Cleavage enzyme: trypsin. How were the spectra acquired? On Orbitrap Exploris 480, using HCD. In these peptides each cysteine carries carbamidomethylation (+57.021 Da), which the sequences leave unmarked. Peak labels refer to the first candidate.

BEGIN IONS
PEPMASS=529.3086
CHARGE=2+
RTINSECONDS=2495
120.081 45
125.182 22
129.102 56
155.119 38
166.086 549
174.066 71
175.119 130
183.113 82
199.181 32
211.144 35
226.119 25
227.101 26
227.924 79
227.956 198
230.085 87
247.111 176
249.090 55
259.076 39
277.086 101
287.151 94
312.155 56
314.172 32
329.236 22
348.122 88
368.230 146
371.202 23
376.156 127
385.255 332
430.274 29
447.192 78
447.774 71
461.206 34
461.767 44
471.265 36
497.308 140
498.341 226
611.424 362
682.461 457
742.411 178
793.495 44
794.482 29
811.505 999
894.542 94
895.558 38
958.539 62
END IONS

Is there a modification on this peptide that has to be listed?
Yes, the following: oxidation on M2.

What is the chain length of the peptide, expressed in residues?
Its length is 9 residues.

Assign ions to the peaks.
175.12: y1; 183.11: b2-CH4SO; 211.14: int(LP); 247.11: b2; 249.09: int(M[Oxidation]E-CO); 259.08: int(M[Oxidation]E-H2O); 277.09: int(M[Oxidation]E); 312.16: b3-CH4SO; 314.17: int(EAL); 348.12: int(M[Oxidation]EA); 368.23: y3-NH3; 376.16: b3; 385.26: y3; 447.19: b4; 461.21: int(M[Oxidation]EAL); 471.27: y8-NH3^2; 497.31: parent-CH4SO^2; 498.34: y4; 611.42: y5; 682.46: y6; 793.50: y7-H2O; 794.48: y7-NH3; 811.51: y7; 894.54: y8-CH4SO; 958.54: y8

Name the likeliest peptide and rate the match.
#1 VM[Oxidation]EALLPLR | 0.99

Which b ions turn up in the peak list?
b2, b3 and b4.